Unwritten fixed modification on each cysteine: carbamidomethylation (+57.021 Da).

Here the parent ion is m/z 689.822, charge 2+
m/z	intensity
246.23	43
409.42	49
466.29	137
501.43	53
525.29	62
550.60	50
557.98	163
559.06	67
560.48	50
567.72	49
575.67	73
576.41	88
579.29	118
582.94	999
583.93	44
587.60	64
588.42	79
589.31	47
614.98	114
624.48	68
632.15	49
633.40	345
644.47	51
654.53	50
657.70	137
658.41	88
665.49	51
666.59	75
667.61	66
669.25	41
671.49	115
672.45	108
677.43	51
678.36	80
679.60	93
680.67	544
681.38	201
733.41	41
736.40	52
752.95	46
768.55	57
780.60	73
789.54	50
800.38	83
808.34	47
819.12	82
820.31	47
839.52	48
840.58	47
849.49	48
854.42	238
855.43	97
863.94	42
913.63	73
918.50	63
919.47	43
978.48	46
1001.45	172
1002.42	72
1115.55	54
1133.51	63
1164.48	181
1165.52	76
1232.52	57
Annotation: 246.23 y2, 466.29 y4, 579.29 y5, 854.42 y7, 1001.45 y8, 501.43 y8^2, 1164.48 y9, 582.94 y9^2, 633.40 y10^2, 525.29 b4, 800.38 b6, 1133.51 b9, 1232.52 b10, 677.43 y6-NH3, 1115.55 b9-H2O, 680.67 prec-H2O^2, 855.43 y7+i, 1002.42 y8+i, 1165.52 y9+i
Best match: ITYM(ox)CDLGYVK [99%]
Calculated mass: 1377.6309 Da
Share of listed intensity explained: 52%
Backbone bonds with an ion: 8 of 10
Neutral mass: 1377.629 Da
Order not shown by the fragments: C5-D6, G8-Y9

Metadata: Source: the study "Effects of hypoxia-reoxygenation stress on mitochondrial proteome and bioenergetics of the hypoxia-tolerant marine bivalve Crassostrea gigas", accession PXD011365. The biological source of the sample is Magallana gigas. Sample conditions: material: gill mitochondria; extract: phosphoprotein-enriched mitochondrial proteins. Cleaved with trypsin. Expect fragment mass errors of up to 0.5 m/z.